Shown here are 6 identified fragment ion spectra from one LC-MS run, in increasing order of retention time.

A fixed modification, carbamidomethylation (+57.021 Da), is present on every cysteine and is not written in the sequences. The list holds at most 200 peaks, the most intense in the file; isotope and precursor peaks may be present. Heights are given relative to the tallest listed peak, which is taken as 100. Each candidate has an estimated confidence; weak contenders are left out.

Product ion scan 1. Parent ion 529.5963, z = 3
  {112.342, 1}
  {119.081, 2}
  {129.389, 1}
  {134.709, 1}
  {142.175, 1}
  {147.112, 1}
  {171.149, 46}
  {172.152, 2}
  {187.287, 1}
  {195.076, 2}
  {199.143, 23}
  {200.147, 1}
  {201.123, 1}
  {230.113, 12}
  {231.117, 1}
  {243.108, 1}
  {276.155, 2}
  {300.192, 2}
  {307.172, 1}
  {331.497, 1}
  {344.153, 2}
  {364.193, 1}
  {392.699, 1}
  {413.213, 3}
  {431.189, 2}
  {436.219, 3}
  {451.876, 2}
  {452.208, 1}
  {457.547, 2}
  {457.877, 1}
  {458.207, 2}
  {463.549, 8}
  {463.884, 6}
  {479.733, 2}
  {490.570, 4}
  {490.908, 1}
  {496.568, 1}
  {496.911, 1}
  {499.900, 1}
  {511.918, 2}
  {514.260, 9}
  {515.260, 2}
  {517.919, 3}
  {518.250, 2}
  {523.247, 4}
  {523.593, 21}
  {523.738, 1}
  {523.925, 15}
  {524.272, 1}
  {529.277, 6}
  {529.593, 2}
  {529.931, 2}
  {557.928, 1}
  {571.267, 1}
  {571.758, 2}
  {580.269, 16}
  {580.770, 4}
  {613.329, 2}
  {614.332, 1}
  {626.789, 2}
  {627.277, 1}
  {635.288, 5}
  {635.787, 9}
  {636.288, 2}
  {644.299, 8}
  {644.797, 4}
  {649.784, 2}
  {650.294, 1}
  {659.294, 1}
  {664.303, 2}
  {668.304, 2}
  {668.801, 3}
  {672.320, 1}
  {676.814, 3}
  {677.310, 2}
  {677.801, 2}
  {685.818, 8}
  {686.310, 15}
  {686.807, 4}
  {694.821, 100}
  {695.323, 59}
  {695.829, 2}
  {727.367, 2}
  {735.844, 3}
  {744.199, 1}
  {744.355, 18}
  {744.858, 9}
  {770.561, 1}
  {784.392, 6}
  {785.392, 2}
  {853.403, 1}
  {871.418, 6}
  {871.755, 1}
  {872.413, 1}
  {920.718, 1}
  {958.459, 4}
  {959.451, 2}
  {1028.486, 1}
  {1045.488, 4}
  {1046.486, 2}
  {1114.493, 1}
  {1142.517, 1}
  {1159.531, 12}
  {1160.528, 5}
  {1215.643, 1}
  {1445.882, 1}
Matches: {"VVTQNSSSGNVTHEK": 0.99}
Peak assignments: 147.112 y1, 171.149 a2, 172.152 a2 13C, 199.143 b2, 200.147 b2 13C, 201.123 int VT, 230.113 int TQ, 231.117 int TQ 13C, 243.108 int QN, 276.155 y2, 300.192 b3, 307.172 y5^2, 344.153 int TQN, 364.193 y6^2, 392.699 y7^2, 413.213 y3, 431.189 int TQNS, 436.219 y8^2, 463.549 y13^3, 463.884 y13^3 13C, 479.733 y9^2, 514.260 y4, 515.260 y4 13C, 523.247 y10^2, 523.593 precursor-18^3, 523.925 precursor-18^3 13C, 529.593 precursor^3, 529.931 precursor^3 13C, 571.267 y11-18^2, 571.758 y11-17^2, 580.269 y11^2, 580.770 y11^2 13C, 613.329 y5, 614.332 y5 13C, 635.288 y12-18^2, 635.787 y12-17^2, 636.288 y12-17^2 13C, 644.299 y12^2, 644.797 y12^2 13C, 685.818 y13-18^2, 686.310 y13-17^2, 686.807 y13-17^2 13C, 694.821 y13^2, 695.323 y13^2 13C, 695.829 y13^2 13C2, 727.367 y6, 735.844 y14-17^2, 744.355 y14^2, 744.858 y14^2 13C, 784.392 y7, 785.392 y7 13C, 871.418 y8, 958.459 y9, 1045.488 y10, 1046.486 y10 13C, 1159.531 y11, 1160.528 y11 13C

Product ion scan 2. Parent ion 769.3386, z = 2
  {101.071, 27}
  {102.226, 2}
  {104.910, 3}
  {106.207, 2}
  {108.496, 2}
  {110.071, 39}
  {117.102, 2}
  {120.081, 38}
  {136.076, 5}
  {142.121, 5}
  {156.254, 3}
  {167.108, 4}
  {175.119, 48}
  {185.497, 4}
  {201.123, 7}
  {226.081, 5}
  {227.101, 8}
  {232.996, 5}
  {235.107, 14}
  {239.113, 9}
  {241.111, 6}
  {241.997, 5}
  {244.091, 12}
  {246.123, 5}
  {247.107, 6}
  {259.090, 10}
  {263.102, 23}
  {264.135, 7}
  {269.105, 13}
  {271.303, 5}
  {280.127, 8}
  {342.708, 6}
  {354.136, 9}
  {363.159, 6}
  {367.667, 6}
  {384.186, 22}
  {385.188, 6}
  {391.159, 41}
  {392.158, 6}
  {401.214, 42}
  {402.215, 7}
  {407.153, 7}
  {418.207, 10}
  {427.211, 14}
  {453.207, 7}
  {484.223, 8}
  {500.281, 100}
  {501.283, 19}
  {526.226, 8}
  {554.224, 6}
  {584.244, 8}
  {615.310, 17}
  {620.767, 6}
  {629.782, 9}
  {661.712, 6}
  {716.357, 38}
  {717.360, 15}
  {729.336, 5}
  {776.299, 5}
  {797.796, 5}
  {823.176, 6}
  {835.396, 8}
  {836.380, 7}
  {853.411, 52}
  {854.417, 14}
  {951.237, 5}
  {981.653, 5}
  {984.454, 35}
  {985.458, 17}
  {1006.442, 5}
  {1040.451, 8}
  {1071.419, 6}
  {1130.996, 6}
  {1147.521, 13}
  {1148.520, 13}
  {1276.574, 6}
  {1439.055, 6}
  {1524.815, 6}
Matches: {"FDQYMHTDVPER": 0.99}
Peak assignments: 101.071 immonium Q, 110.071 immonium H, 120.081 immonium F, 136.076 immonium Y, 175.119 y1, 227.101 int PE, 235.107 a2, 239.113 int HT, 241.111 int MH-28, 244.091 int DQ, 263.102 b2, 269.105 int MH, 384.186 y3-17, 385.188 y3-17 13C, 391.159 b3, 401.214 y3, 402.215 y3 13C, 407.153 int DQY, 418.207 y7-18^2, 427.211 y7^2, 453.207 int HTDV, 484.223 y8-17^2, 500.281 y4, 501.283 y4 13C, 526.226 a4, 554.224 b4, 615.310 y5, 629.782 y10-17^2, 716.357 y6, 717.360 y6 13C, 835.396 y7-18, 836.380 y7-17, 853.411 y7, 854.417 y7 13C, 984.454 y8, 985.458 y8 13C, 1147.521 y9, 1148.520 y9 13C

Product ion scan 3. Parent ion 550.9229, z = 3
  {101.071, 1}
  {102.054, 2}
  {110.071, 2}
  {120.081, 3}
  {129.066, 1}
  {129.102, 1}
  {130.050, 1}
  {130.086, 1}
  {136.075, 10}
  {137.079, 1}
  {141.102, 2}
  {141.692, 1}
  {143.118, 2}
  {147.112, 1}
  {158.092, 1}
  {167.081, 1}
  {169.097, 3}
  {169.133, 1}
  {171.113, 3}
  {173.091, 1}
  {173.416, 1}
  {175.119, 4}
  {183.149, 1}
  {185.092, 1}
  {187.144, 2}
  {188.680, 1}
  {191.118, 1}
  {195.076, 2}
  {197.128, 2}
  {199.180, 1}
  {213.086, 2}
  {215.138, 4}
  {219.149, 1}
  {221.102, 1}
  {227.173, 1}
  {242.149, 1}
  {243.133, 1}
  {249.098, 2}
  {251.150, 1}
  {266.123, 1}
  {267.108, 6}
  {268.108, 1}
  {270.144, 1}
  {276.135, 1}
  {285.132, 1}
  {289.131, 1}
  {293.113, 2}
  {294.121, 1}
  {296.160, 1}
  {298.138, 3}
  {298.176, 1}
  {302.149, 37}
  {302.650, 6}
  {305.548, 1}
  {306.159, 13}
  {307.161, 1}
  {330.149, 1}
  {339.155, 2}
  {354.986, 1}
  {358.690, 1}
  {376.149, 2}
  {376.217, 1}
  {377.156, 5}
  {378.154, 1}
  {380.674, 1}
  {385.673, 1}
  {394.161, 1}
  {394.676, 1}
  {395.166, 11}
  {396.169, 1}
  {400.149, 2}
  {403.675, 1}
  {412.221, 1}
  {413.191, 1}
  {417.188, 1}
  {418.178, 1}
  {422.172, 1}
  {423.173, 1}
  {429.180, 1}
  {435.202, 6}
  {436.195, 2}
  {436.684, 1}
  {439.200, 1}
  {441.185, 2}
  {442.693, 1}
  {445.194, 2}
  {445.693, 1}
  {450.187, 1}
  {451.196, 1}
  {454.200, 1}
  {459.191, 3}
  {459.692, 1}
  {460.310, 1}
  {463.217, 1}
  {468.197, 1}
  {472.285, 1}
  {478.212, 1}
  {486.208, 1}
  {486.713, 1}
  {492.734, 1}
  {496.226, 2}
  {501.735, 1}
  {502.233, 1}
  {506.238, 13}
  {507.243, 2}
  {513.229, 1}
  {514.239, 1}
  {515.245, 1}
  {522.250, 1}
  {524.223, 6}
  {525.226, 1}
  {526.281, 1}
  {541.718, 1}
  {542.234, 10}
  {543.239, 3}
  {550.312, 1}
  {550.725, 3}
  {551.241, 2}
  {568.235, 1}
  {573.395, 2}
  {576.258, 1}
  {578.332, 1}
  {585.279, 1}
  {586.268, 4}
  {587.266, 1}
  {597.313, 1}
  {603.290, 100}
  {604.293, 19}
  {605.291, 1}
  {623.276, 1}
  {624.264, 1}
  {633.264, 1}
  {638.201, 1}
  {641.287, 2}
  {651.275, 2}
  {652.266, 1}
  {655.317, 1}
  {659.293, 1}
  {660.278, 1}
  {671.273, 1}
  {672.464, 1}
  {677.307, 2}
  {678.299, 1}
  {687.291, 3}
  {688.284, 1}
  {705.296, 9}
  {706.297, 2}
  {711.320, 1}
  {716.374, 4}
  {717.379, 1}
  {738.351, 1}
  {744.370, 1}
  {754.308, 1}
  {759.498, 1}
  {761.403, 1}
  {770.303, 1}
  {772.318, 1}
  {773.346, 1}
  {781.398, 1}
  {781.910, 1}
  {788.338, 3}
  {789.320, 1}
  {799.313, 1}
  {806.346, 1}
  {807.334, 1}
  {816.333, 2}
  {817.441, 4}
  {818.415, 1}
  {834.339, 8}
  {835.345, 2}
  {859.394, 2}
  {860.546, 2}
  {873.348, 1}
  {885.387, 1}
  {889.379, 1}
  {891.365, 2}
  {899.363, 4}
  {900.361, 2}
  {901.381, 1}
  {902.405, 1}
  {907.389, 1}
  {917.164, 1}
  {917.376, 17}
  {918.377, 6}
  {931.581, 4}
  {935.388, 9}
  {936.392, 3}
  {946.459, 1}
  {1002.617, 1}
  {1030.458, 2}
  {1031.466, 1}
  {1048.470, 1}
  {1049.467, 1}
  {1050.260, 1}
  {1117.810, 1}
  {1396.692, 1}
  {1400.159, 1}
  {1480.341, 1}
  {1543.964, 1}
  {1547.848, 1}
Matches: {"EHQFYETLPAEMR": 0.99}
Peak assignments: 101.071 immonium Q, 102.054 a1, 110.071 immonium H, 120.081 immonium F, 136.075 immonium Y, 137.079 immonium Y 13C, 141.102 int PA-28, 158.092 y1-17, 169.097 int PA, 175.119 y1, 187.144 int TL-28, 197.128 int TL-18, 215.138 int TL, 249.098 b2-18, 266.123 int HQ, 267.108 b2, 268.108 b2 13C, 276.135 int QF, 289.131 y2-17, 293.113 int YE, 298.138 int PAE, 302.149 y5^2, 302.650 y5^2 13C, 306.159 y2, 307.161 y2 13C, 358.690 y6^2, 376.149 int YET-18, 377.156 b3-18, 394.161 int YET, 395.166 b3, 396.169 b3 13C, 413.191 int HQF, 417.188 y3-18, 418.178 y3-17, 429.180 int PAEM, 435.202 y3, 439.200 int QFY, 459.191 b7-18^2, 459.692 b7-18^2 13C, 468.197 b7^2, 506.238 y4, 507.243 int YETL, 514.239 a4, 515.245 a4 13C, 524.223 b4-18, 525.226 b4-18 13C, 542.234 b4, 543.239 b4 13C, 568.235 int QFYE, 576.258 int HQFY, 585.279 y5-18, 586.268 y5-17, 587.266 y5-17 13C, 603.290 y5, 604.293 y5 13C, 605.291 y5 13C2, 677.307 a5, 687.291 b5-18, 705.296 b5, 706.297 b5 13C, 716.374 y6, 717.379 y6 13C, 806.346 a6, 816.333 b6-18, 834.339 b6, 835.345 b6 13C, 907.389 a7, 917.376 b7-18, 918.377 b7-18 13C, 935.388 b7, 936.392 b7 13C, 946.459 y8, 1030.458 b8-18, 1031.466 b8-18 13C, 1048.470 b8, 1049.467 b8 13C
Another precursor seems to contribute: VAATSVITIVK, 2+, precursor 551.35. Ions: 147.112 y1, 171.113 b2, 242.149 b3, 460.310 y4, 573.395 y5, 672.464 y6, 759.498 y7, 860.546 y8, 931.581 y9, 1002.617 y10

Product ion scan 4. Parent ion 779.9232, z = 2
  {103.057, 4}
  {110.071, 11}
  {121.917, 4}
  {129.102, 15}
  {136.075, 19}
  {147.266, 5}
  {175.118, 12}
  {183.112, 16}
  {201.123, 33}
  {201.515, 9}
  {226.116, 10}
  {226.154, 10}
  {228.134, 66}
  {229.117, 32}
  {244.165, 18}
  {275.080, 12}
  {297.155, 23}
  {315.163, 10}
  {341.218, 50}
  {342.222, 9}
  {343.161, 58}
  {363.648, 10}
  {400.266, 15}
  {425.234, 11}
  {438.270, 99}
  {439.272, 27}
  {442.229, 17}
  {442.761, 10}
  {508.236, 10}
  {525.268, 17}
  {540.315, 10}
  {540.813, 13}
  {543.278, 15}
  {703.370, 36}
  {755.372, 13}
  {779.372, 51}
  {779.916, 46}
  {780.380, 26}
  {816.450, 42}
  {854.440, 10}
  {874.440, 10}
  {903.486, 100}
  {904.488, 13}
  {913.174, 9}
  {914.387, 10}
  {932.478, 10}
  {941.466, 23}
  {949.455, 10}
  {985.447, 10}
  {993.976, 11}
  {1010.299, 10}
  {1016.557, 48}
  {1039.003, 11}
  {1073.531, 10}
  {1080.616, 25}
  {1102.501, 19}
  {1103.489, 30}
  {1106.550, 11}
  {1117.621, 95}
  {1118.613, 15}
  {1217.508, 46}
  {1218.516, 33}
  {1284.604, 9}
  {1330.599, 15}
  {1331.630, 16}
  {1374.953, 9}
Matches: {"DLNVTISLSTDRPK": 0.99}
Peak assignments: 129.102 y1-18, 201.123 a2, 226.154 y2-18, 228.134 int LN, 229.117 b2, 244.165 y2, 315.163 a3, 343.161 b3, 400.266 y3, 442.229 b4, 525.268 b5-18, 543.278 b5, 703.370 y6, 816.450 y7, 903.486 y8, 904.488 y8 13C, 1016.557 y9, 1117.621 y10

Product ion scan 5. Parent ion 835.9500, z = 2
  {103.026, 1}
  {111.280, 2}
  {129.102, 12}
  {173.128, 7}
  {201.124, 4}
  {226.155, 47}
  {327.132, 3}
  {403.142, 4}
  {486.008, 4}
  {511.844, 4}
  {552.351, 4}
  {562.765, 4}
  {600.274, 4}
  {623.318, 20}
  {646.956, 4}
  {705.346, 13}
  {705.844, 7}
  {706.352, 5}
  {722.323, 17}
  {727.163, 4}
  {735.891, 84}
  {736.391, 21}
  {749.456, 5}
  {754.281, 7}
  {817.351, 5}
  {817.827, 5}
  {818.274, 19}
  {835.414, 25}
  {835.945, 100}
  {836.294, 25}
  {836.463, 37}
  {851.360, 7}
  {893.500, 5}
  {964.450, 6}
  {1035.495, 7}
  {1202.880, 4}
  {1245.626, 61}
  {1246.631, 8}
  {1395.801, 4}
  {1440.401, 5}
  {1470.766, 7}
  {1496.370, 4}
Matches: {"TVPKPIALEPCFGNK": 0.90}
Peak assignments: 129.102 y1-18, 173.128 a2, 201.124 b2, 226.155 int PK, 623.318 y11^2, 722.323 y6, 735.891 y13^2, 736.391 y13^2 13C, 835.945 precursor^2, 851.360 y7, 964.450 y8, 1035.495 y9, 1245.626 y11, 1246.631 y11 13C, 1470.766 y13

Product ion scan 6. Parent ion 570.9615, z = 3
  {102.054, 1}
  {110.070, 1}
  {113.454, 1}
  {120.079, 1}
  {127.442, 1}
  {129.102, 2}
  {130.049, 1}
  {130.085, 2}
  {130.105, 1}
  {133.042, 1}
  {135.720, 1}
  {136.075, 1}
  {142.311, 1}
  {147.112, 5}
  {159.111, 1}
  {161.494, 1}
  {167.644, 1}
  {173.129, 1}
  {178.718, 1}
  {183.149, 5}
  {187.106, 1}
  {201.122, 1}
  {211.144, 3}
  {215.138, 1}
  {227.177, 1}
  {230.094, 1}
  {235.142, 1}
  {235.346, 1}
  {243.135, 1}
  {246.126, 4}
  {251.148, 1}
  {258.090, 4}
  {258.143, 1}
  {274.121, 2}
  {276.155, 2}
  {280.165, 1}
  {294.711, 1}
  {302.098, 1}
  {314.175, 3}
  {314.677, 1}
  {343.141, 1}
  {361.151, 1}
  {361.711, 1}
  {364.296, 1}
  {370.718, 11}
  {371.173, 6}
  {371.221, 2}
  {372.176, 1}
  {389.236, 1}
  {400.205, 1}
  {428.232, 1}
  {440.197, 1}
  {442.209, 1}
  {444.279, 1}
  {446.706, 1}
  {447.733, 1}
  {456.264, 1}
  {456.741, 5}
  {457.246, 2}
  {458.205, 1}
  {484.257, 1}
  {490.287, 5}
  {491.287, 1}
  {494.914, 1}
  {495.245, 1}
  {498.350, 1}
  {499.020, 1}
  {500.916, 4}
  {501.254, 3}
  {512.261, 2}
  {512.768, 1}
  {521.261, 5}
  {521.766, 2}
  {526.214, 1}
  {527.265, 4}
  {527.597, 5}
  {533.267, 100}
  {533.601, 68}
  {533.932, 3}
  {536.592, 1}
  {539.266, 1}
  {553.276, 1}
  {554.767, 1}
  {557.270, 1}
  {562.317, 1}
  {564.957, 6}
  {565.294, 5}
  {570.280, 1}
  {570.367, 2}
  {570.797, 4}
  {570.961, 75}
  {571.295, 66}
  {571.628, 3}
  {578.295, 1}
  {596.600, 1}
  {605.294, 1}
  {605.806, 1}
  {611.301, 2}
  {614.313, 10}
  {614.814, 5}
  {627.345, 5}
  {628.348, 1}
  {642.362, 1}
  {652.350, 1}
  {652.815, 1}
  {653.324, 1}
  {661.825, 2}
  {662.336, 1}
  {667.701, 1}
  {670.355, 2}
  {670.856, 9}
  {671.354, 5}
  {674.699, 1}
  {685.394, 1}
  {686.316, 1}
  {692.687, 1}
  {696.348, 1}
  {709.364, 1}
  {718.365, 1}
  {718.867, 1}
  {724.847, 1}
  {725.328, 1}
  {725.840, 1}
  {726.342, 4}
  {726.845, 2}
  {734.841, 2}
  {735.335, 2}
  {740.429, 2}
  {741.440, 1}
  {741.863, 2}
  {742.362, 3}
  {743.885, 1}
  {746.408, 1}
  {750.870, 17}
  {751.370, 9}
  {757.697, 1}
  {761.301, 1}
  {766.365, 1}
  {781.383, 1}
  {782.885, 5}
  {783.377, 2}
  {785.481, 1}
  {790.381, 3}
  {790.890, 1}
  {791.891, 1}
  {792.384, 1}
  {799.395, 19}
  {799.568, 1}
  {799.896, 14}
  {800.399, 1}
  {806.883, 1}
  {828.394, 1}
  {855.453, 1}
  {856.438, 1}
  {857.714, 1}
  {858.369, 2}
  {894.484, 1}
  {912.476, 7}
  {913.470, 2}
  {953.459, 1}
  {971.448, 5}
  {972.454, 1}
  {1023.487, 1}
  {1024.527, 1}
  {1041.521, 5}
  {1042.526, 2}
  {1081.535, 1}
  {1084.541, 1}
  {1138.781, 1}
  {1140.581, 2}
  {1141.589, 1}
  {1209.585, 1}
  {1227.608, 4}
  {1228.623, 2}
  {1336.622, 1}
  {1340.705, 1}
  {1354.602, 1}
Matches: {"LPCLSVEGDLHTLEK": 0.98}
Peak assignments: 102.054 immonium E, 110.070 immonium H, 129.102 y1-18, 130.085 y1-17, 130.105 y1-18 13C, 133.042 immonium C(cam), 147.112 y1, 159.111 int SV-28, 173.129 int LS-28, 183.149 a2, 187.106 int SV, 201.122 int LS, 211.144 b2, 215.138 int TL, 230.094 int PC-28, 243.135 int LE, 246.126 int CL-28, 251.148 int LH, 258.090 int PC, 258.143 y2-18, 274.121 int CL, 276.155 y2, 302.098 int EGD, 314.175 y5^2, 314.677 y5^2 13C, 343.141 int CLS-18, 361.151 int CLS, 361.711 y6-18^2, 370.718 y6^2, 371.173 b3, 371.221 y6^2 13C, 372.176 b3 13C, 389.236 y3, 428.232 y7^2, 447.733 y8-18^2, 456.264 a4, 456.741 y8^2, 457.246 y8^2 13C, 458.205 int PCLS, 484.257 b4, 490.287 y4, 491.287 y4 13C, 500.916 y13^3, 501.254 y13^3 13C, 512.261 y9-18^2, 521.261 y9^2, 521.766 y9^2 13C, 533.267 y14^3, 533.601 y14^3 13C, 533.932 y14^3 13C2, 553.276 b5-18, 557.270 int PCLSV, 564.957 precursor-18^3, 565.294 precursor-18^3 13C, 570.961 precursor^3, 571.295 precursor^3 13C, 571.628 precursor^3 13C2, 605.806 y11-17^2, 611.301 b11^2, 614.313 y11^2, 614.814 y11^2 13C, 627.345 y5, 628.348 y5 13C, 642.362 a6, 652.350 b6-18, 652.815 b12-18^2, 661.825 b12^2, 662.336 y12-17^2, 670.355 b6, 670.856 y12^2, 671.354 y12^2 13C, 686.316 int PCLSVE, 709.364 b13-18^2, 718.365 b13^2, 718.867 b13^2 13C, 740.429 y6, 741.863 y13-18^2, 742.362 y13-17^2, 750.870 y13^2, 751.370 y13^2 13C, 781.383 b7-18, 782.885 b14^2, 799.395 b7, 800.399 b7 13C, 855.453 y7, 912.476 y8, 971.448 b9, 972.454 b9 13C, 1041.521 y9, 1042.526 y9 13C, 1084.541 b10, 1140.581 y10, 1141.589 y10 13C, 1227.608 y11, 1340.705 y12

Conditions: Conditions of this sample: run type: standard. Fragmentation mode: HCD. Origin: chemical peptide synthesis.